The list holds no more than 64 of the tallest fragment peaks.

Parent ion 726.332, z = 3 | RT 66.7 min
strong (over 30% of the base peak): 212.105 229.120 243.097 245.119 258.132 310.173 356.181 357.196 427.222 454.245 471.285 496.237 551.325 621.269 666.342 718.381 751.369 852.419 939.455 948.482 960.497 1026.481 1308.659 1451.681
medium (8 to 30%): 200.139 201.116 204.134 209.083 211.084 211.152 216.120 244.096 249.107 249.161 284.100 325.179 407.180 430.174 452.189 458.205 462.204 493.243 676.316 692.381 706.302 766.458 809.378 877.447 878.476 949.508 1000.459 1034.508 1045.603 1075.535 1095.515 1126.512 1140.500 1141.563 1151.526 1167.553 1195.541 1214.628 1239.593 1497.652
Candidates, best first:
- WAGHWLGDNNSSWDQLYK | 90%
PTMs: none; Formula: C100H133N27O29; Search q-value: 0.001; Measured neutral mass: 2175.974 Da; Order taken from the database: W1-L6, G7-D8, Q15-L16, Y17-K18
Peaks accounted for: 310.173 y2, 551.325 y4, 666.342 y5, 852.419 y6, 939.455 y7, 1026.481 y8, 751.369 b6, 462.204 b8 2+

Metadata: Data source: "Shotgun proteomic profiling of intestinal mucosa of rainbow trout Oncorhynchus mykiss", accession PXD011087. The sample under study is from Oncorhynchus mykiss. Experimental condition: material: posterior intestinal mucosa; treatment: Yersinia ruckeri biotype 2 (A7959-11) bath exposure; time: 3 days post exposure; extract: FASP tryptic digest. The peptides result from digestion with trypsin. The experiment used TripleTOF 5600 as its mass spectrometer.